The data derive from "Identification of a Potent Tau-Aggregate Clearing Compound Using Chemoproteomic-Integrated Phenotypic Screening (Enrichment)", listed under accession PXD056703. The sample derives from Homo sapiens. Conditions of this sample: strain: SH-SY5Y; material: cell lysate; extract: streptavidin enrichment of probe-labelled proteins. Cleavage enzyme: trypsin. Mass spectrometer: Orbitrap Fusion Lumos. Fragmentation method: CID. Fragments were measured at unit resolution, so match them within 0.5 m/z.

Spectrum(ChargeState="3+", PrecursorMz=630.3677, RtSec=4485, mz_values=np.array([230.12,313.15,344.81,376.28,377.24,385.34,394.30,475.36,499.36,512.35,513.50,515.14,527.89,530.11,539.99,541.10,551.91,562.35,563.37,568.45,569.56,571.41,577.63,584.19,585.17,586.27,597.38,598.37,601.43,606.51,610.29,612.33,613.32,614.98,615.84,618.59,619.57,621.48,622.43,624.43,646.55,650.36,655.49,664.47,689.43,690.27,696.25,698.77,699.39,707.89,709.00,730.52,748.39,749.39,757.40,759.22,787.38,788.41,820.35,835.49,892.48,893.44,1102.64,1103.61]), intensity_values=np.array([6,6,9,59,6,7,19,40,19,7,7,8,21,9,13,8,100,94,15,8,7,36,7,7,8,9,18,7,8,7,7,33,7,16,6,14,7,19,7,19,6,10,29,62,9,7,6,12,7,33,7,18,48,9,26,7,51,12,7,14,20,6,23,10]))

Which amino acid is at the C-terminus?
That is lysine (K).

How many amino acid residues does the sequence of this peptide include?
Its length is 13 residues.

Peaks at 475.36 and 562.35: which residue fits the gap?
Observed 86.99, residue mass 87.03, matched to serine (S).

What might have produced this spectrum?
VSDQK(+229.16)PLGSWSVK(+229.16)
ID confidence: high, 99%

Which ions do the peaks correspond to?
y1 = 376.28; y1 13C = 377.24; b5 2+ = 394.30; y2 = 475.36; b7 2+ = 499.36; b8 2+ = 527.89; y10 3+ = 530.11; y8 2+ = 551.91; y3 = 562.35; y3 13C = 563.37; y11 3+ = 568.45; b9 2+ = 571.41; y12 3+ = 597.38; p-H2O 3+ = 624.43; b10-H2O 2+ = 655.49; b10 2+ = 664.47; b11-H2O 2+ = 698.77; b11 2+ = 707.89; y9 2+ or y4-H2O = 730.52; y4 = 748.39; y4 13C = 749.39; b12 2+ = 757.40; b5 = 787.38; b5 13C = 788.41; y5 = 835.49; y6 = 892.48; y6 13C = 893.44; y8 = 1102.64; y8 13C = 1103.61

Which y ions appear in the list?
y1, y2, y3, y4, y5, y6, y8, y10, y11 and y12.